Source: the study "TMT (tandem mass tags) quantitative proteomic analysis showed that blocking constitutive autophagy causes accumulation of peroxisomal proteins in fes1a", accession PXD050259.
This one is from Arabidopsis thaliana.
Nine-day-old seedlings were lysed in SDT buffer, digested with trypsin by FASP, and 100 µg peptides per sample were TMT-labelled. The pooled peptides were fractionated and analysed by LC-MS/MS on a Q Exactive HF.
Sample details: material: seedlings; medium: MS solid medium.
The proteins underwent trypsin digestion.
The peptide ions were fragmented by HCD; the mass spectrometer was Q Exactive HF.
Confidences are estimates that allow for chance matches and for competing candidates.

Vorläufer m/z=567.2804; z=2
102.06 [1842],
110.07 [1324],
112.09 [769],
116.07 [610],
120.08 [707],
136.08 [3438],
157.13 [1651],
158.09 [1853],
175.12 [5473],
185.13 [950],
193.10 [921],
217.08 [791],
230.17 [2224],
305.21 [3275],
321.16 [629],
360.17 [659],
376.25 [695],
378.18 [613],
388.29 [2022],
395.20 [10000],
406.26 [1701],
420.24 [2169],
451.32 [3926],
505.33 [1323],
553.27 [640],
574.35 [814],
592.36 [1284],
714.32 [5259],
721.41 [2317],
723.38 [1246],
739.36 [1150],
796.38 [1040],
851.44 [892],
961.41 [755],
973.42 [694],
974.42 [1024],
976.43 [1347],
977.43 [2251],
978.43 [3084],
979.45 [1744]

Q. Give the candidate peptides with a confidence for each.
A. (+304.21)-DFGDGYR
Confidence: 0.90
Lower-ranked matches: none

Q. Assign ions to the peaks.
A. 395.20 -> y3; 175.12 -> y1; 714.32 -> y6; 136.08 -> imm. Y; 305.21 -> whole tag; 420.24 -> b1; 158.09 -> y1-NH3; 739.36 -> b4; 796.38 -> b5; 112.09 -> imm. R-NH3; 120.08 -> imm. F; 321.16 -> y2-NH3; 378.18 -> y3-NH3